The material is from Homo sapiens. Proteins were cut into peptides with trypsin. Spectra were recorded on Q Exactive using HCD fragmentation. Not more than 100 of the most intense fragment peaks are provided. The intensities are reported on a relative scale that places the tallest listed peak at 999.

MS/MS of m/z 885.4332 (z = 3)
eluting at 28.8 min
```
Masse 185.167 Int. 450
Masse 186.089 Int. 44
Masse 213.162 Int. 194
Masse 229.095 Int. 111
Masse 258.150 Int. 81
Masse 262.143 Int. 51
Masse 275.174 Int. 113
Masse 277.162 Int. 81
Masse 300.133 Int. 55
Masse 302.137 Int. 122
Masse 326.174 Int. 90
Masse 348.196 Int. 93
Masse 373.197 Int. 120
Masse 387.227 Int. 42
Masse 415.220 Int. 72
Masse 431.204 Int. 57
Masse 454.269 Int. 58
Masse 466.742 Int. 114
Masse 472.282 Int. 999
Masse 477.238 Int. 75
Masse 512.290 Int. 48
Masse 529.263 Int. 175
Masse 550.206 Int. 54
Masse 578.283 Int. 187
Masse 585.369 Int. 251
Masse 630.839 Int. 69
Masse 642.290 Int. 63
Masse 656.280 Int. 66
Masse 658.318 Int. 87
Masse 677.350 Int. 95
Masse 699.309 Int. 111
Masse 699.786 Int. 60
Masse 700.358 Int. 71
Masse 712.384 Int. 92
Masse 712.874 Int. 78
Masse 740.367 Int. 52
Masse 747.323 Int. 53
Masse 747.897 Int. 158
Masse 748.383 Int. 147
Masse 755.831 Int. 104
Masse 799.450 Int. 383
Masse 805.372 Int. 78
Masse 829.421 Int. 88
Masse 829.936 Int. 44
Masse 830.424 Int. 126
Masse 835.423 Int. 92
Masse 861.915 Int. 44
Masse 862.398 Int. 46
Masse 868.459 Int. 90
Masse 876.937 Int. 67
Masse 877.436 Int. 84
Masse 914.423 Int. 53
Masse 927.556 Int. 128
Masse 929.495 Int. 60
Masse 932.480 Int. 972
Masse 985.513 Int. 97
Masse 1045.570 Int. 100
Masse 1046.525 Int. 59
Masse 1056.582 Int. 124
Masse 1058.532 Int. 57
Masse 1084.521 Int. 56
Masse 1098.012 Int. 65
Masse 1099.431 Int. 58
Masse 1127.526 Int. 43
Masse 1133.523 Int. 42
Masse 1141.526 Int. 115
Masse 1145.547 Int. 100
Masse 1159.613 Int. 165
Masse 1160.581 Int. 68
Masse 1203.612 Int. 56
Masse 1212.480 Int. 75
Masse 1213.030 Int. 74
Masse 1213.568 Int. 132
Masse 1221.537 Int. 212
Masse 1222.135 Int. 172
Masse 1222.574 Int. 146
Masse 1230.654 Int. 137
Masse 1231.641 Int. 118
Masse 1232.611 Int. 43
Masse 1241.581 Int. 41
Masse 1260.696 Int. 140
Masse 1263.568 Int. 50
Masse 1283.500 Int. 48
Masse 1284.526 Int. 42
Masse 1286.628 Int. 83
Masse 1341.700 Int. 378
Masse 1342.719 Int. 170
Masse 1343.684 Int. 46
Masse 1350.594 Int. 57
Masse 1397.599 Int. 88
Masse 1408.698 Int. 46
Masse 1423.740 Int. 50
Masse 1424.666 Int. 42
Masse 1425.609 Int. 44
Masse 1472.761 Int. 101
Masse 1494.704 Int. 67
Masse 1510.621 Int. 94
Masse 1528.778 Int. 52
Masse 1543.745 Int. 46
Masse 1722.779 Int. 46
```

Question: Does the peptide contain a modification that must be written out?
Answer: Affirmative: carbamidomethylation on C3.

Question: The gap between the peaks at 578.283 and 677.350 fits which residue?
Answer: Delta = 99.067; match: valine (V) (residue mass 99.068).

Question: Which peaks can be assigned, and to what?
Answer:
  275.17 y2
  477.24 y4
  578.28 y5
  677.35 y6
  748.38 y7
  835.42 y8
  932.48 y9
  466.74 y9^2
  1045.57 y10
  1159.61 y11
  1230.65 y12
  1528.78 y15
  1098.01 y21^2
  1141.53 y22^2
  1221.54 y23^2
  213.16 b2
  373.20 b3
  656.28 b12^2
  805.37 b15^2
  1722.78 b16
  861.92 b16^2
  258.15 y2-NH3
  1213.03 y23-NH3^2
  185.17 a2

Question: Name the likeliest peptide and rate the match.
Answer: LVC(+57.02)SGENDNHGQIANLPSAVTSDQK (very strong, 99%)

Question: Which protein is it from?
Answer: Protein ELYS (AHCTF1, Q8WYP5), residues 1626 to 1650.

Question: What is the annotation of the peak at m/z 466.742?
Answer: The ion y9^2 gives the peak at m/z 466.742; it corresponds to the last 9 residues (PSAVTSDQK), charge 2+.

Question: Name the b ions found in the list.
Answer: b2, b3, b12, b15 and b16.

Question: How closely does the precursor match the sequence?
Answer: Computed m/z 885.4207, giving +14.1 ppm error.